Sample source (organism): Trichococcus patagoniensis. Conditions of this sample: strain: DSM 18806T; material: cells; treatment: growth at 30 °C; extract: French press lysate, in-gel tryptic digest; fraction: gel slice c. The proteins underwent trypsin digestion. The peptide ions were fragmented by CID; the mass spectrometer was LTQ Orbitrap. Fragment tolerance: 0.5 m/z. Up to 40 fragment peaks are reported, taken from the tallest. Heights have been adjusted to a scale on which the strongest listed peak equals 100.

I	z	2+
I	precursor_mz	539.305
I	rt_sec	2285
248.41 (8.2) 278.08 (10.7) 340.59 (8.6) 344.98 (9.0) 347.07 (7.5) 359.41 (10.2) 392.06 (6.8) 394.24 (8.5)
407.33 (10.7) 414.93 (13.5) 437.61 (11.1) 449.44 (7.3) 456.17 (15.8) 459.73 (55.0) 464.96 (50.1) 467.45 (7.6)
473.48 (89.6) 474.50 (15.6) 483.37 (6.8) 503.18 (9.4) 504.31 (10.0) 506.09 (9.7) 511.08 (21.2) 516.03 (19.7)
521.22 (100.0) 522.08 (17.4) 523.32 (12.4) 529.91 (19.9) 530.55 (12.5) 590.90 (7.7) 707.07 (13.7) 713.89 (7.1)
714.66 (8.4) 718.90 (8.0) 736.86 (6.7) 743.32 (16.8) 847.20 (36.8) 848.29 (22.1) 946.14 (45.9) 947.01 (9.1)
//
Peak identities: 344.98 [b3+ +TQD], 847.20 [b7+], 946.14 [b8+ +V], 456.17 [y4-NH3+], 473.48 [y4+ or b8++], 947.01 [b8+ isotope]
Peptide candidates:
1) TQDFLNKVL, probability 0.95
Formula: C49H80N12O15 | Theoretical neutral mass: 1076.5866 Da | Share of listed intensity explained: 27% | Bonds covered: 3 of 8 | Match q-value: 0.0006 | Protein: Amino acid ABC transporter ATP-binding protein (PAAT family) (C8U37_12314, A0A2T5IBQ3) | Organism: Trichococcus patagoniensis | Order not fixed by the main ion series: T1-D3, F4-K7